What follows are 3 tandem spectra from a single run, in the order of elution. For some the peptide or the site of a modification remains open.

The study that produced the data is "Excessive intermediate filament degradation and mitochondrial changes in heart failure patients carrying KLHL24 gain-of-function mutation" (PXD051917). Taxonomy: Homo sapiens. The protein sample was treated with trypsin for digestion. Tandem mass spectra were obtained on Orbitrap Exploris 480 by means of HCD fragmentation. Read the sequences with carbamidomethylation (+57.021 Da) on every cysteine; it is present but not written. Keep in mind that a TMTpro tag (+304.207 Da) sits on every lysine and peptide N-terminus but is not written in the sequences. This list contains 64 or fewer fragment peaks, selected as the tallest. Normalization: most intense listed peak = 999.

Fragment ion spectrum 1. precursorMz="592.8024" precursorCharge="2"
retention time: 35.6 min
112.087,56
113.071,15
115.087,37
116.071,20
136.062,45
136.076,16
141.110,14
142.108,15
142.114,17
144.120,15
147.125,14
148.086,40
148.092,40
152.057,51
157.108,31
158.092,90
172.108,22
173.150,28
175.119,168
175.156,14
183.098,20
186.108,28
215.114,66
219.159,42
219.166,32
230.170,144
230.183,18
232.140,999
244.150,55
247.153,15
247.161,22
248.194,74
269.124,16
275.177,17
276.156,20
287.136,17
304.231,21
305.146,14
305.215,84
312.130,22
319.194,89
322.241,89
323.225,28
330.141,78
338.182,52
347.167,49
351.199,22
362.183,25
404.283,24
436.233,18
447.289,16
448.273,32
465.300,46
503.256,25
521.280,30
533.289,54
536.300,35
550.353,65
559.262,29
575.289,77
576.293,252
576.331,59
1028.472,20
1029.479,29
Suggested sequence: none found
Observed mass: 1183.590 Da

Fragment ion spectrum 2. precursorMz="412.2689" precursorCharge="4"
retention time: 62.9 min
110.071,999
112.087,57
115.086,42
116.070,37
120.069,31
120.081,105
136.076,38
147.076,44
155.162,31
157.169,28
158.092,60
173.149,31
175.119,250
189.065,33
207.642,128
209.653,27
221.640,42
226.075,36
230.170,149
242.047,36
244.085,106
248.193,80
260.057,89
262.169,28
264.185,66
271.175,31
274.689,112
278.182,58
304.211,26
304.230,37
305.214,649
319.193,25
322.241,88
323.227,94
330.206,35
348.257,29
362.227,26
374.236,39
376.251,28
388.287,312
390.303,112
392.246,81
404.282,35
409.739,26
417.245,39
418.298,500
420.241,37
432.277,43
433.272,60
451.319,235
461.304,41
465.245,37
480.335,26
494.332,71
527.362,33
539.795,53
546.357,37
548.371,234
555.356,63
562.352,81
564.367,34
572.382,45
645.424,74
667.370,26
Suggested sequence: none found
Observed mass: 1645.046 Da

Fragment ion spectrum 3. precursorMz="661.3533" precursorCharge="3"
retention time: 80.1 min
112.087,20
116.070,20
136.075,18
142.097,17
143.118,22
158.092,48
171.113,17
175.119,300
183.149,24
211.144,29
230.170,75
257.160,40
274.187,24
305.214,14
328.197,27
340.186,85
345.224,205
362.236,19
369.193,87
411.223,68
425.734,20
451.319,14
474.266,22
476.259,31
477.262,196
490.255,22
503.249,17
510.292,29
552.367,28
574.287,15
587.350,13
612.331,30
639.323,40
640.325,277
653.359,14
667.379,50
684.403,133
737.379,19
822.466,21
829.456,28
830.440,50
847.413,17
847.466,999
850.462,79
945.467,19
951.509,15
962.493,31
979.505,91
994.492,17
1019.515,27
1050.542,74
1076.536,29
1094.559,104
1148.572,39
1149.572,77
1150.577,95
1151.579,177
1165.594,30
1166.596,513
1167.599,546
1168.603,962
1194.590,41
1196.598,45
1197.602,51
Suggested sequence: no reliable match
Observed mass: 1981.038 Da